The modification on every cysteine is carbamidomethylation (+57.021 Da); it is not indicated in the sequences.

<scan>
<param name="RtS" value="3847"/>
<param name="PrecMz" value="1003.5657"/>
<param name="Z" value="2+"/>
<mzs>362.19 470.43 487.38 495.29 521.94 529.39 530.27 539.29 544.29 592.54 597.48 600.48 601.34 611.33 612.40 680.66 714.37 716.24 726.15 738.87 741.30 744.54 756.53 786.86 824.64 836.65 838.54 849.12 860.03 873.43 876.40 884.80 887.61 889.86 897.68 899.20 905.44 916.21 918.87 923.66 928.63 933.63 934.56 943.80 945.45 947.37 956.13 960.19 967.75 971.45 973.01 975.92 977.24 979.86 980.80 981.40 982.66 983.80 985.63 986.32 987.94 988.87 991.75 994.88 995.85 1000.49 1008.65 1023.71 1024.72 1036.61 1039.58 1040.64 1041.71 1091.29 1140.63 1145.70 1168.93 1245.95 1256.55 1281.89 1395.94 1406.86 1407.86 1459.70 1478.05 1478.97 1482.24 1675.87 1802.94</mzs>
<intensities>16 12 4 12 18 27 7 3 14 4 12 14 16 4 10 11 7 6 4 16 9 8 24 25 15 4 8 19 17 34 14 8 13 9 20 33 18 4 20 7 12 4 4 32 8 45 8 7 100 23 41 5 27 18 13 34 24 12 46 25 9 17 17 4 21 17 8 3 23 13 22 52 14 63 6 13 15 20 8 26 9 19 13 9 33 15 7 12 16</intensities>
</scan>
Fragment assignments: 529.39 y5; 600.48 y6 +A; 982.66 y10; 1039.58 y11 +G; 1281.89 y13 +LE; 612.40 b6; 838.54 b8 +LL; 967.75 b9 +E; 1024.72 b10 +G; 1406.86 b14; 1478.05 b15 +A; 994.88 parent-H2O 2+; 530.27 y5 M+1; 983.80 y10 M+1; 1407.86 b14 M+1; 1478.97 b15 M+1
Top hit: ADQLLALLEGPTALAPGLSR, probability 90%
Precursor mass error: -2.0 ppm | Cleavages seen: 7 of 19 | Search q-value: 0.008 | Protein's organism: Canis lupus | Neutral mass: 2005.117 Da | Order taken from the database: A1-A6, P11-L14, P16-R20

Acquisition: Origin (species): Canis lupus familiaris. Apical surface biotinylation, GST-galectin 8 incubation, two-step affinity purification, SDS-PAGE with silver stain, band excision, in-gel tryptic digestion, LC-MS/MS on LTQ-Orbitrap Elite. Sample conditions: treatment: GST-galectin 8 pull-down; extract: apical biotinylation and two-step affinity purification. The digest was prepared with trypsin. The fragmentation method was CID, and the measurements were made on LTQ Orbitrap Elite. MS2 resolution: low (0.5 m/z tolerance).